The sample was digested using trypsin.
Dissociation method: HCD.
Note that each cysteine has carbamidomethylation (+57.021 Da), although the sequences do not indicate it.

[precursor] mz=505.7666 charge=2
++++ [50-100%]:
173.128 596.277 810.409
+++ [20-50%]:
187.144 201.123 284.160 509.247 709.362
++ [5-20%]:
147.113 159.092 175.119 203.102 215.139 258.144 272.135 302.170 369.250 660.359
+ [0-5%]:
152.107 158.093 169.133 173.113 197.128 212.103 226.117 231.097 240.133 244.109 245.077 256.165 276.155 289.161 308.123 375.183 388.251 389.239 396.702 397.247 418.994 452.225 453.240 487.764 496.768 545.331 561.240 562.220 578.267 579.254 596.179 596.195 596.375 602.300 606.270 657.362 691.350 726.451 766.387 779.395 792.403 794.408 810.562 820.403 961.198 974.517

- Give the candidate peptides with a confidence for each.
  1. SLTISGYNR | 99%

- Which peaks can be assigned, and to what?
  - y1-NH3, 158.093
- a2, 173.128
- y1, 175.119
- int. LT-CO, 187.144
- int. LT-H2O, 197.128
- b2, 201.123
- int. LT, 215.139
- int. ISG-H2O, 240.133
- int. ISG, 258.144
- y2-NH3, 272.135
- b3-H2O, 284.160
- y2, 289.161
- b3, 302.170
- int. SGY, 308.123
- y7-H2O²⁺, 396.702
- b4-H2O, 397.247
- y3, 452.225
- y4, 509.247
- y5-H2O, 578.267
- y5-NH3, 579.254
- y5, 596.277
- y6-H2O, 691.350
- y6, 709.362
- y7-H2O, 792.403
- y7, 810.409

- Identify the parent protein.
  Uncharacterized protein (Bd2483, Q6MKC1, Bdellovibrio bacteriovorus), residues 231 to 239.

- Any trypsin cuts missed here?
  Missed cleavages: none.

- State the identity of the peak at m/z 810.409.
  Ion: y7. m/z: 810.409. Corresponds to the last 7 residues (TISGYNR), charge 1+.

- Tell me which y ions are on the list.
  y1, y2, y3, y4, y5, y6 and y7.